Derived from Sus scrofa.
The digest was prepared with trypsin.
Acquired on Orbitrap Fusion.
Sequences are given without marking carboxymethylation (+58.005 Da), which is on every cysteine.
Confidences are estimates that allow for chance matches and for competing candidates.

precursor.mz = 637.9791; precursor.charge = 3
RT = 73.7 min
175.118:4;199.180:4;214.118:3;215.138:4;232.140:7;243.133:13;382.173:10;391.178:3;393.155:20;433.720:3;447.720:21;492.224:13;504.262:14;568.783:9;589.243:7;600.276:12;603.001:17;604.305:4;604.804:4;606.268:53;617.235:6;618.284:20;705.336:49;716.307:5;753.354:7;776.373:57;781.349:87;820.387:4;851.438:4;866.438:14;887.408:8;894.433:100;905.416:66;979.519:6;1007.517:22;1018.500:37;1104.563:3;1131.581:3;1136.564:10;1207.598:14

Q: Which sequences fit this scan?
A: RSDTGTYIIEAVNVCGR
Match confidence: confident, 99%

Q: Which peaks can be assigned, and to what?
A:
y1+	175.118
y2+	232.140
y3+	393.155
y4+	492.224
y5+	606.268
y6+	705.336
y7+	776.373
y8+	905.416
y9+	1018.500
y10+	1131.581
b6+	618.284
b7+	781.349
b7++	391.178
b8+	894.433
b8++	447.720
b9+	1007.517
b9++	504.262
b10+	1136.564
b10++	568.783
b11+	1207.598
b11++	604.305
y5-NH3+	589.243
y8-H2O+	887.408
b6-H2O+	600.276
b7-H2O++	382.173
a7+	753.354
a8+	866.438
a9+	979.519
internal VN	214.118
internal IE-CO	215.138
internal IE	243.133
b11++ 13C	604.804

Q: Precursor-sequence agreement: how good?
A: We calculate m/z 637.9792, so the error is -0.1 ppm.

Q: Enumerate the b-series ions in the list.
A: b6, b7, b8, b9, b10 and b11.

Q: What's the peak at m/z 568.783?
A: The annotation at m/z 568.783 is b10++, which stands for the first 10 residues (RSDTGTYIIE), charge 2+.

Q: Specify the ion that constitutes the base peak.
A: For m/z 894.433, the assignment is b8+: the first 8 residues (RSDTGTYI), charge 1+.